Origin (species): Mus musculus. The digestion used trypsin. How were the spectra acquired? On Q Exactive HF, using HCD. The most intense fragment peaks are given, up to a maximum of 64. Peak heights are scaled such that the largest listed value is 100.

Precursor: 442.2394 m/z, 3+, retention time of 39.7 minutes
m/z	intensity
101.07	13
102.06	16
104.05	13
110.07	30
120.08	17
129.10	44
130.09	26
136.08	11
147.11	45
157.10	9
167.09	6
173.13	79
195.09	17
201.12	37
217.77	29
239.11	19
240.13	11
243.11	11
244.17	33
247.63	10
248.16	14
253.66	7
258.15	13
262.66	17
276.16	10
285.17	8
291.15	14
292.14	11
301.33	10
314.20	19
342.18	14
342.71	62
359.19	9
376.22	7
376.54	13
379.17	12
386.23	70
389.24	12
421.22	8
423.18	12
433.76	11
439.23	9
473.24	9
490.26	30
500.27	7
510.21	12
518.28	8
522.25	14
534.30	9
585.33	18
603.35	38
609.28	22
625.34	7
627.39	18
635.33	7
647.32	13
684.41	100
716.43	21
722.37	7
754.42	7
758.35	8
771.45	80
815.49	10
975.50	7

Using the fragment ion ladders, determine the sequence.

Precursor at m/z 442.2394 and 3+, hence neutral mass 1323.696 Da.

y series, read from the C-terminus, starting from water plus a proton (19.018):
y1 147.11: +128.09 = K
y2 248.16: +101.05 = T
y3 376.22: +128.06 = Q
y4 490.26: +114.04 = N
y5 603.35: +113.09 = L/I
y6 716.43: +113.08 = L/I
y7 815.49: +99.06 = V
Last y ion to whole peptide (MH+): 509.21 = an unread stretch

Stepping through the b ions from the N-terminus, beginning from a proton (1.007):
b(n) 379.17: +378.16 = an unread stretch
b(n) 510.21: +131.04 = M
b(n) 609.28: +99.07 = V
b(n) 722.37: +113.09 = L/I

Partial sequence: <378.16>MVLLNQTK. L = Leu or Ile.

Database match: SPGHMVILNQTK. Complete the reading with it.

- SPGH: calculated 378.165, observed 378.16
Whole peptide: calculated 1323.697 Da, measured 1323.696.

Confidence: firm
Peaks accounted for: y1+ 147.11; y2+ 248.16; y3+ 376.22; y4+ 490.26; y5+ 603.35; y6+ 716.43; y7+ 815.49; b4+ 379.17; b5+ 510.21; b6+ 609.28; b7+ 722.37; y1-H2O+ 129.10; y1-NH3+ 130.09; y3-NH3+ 359.19; y4-NH3+ 473.24; y5-H2O+ 585.33; a2+ 157.10; int PGH 292.14; int PGHM 423.18; int PGHMV 522.25; int PGHMVI 635.33; immonium Q 101.07; immonium M 104.05; immonium H 110.07